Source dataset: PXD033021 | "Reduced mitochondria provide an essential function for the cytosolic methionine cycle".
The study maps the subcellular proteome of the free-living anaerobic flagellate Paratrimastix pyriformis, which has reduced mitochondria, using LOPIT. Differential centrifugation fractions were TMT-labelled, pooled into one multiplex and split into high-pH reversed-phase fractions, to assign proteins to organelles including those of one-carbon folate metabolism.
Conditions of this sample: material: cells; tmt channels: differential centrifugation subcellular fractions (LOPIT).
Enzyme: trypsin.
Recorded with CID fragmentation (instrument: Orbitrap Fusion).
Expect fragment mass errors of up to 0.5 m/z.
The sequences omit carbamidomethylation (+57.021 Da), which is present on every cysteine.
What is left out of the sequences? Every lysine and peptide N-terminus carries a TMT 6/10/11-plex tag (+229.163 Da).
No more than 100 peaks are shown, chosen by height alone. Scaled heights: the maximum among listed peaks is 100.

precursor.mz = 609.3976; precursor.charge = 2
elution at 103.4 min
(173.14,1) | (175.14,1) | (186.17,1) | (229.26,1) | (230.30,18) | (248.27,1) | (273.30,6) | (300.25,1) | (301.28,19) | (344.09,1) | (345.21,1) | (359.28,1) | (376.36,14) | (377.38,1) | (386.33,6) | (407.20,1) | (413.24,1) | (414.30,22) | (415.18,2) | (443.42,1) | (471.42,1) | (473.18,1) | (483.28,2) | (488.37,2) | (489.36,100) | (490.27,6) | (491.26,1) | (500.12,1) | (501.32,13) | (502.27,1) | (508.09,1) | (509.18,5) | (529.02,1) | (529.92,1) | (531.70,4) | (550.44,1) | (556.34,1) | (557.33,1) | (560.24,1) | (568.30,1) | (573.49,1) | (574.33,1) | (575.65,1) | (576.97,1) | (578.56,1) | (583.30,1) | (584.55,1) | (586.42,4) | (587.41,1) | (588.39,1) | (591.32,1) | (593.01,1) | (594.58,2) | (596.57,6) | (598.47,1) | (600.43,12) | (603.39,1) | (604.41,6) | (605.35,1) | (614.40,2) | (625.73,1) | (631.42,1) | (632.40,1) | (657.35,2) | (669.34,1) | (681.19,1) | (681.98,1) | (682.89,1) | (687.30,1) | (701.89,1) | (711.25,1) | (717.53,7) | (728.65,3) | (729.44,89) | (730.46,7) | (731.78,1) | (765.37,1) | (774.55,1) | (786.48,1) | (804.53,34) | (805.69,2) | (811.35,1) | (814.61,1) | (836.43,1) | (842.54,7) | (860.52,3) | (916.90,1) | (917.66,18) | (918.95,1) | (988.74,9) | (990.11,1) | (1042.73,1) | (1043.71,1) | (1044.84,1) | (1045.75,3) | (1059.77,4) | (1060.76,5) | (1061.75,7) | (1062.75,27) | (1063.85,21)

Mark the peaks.
y1 at 376.36; y2 at 489.36; y3 at 604.41; y4 at 717.53; y5 at 804.53; y6 at 917.66; b1 at 301.28; b2 at 414.30; b3 at 501.32; b4 at 614.40; b5 at 729.44; b6 at 842.54; b3-18 at 483.28; a1 at 273.30; a2 at 386.33; parent-18^2 at 600.43; y1 13C at 377.38; b2 13C at 415.18; y2 13C at 490.27; b3 13C at 502.27; y3 13C at 605.35; b5 13C at 730.46; y5 13C at 805.69

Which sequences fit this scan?
ALSLDLK (confidence 0.90) or AISLDLK (confidence 0.05)